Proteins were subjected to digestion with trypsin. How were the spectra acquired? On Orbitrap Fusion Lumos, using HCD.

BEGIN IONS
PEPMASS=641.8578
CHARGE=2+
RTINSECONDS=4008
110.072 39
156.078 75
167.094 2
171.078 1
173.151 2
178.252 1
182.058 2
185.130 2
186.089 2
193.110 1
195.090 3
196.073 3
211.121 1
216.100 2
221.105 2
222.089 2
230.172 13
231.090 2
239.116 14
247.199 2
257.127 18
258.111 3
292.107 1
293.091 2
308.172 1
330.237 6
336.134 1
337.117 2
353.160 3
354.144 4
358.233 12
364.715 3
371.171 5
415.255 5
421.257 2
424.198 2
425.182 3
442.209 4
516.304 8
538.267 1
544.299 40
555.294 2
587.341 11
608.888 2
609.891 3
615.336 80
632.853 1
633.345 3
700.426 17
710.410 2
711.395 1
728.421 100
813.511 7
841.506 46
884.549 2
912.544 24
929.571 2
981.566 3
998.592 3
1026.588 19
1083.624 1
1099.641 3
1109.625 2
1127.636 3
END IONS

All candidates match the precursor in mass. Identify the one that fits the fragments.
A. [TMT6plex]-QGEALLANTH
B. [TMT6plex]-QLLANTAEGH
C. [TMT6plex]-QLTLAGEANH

Candidate A. Matched b and y ions per candidate: 14 for A, 3 for B and 4 for C.

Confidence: near certain
Peak labels:
mz,ion
110.072,immonium H
156.078,y1
185.130,AL internal
186.089,AN internal
216.100,NT internal
230.172,tag ion
239.116,y2-H2O
257.127,y2
258.111,GEA internal
330.237,a1
353.160,y3-H2O
354.144,y3-NH3
358.233,b1
371.171,y3
415.255,b2
424.198,y4-H2O
425.182,y4-NH3
442.209,y4
516.304,a3
538.267,y5-NH3
544.299,b3
555.294,y5
587.341,a4
615.336,b4
632.853,precursor-H2O^2
633.345,precursor-NH3^2
700.426,a5
710.410,b5-H2O
711.395,b5-NH3
728.421,b5
813.511,a6
841.506,b6
884.549,a7
912.544,b7
998.592,a8
1026.588,b8
1099.641,a9
1109.625,b9-H2O
1127.636,b9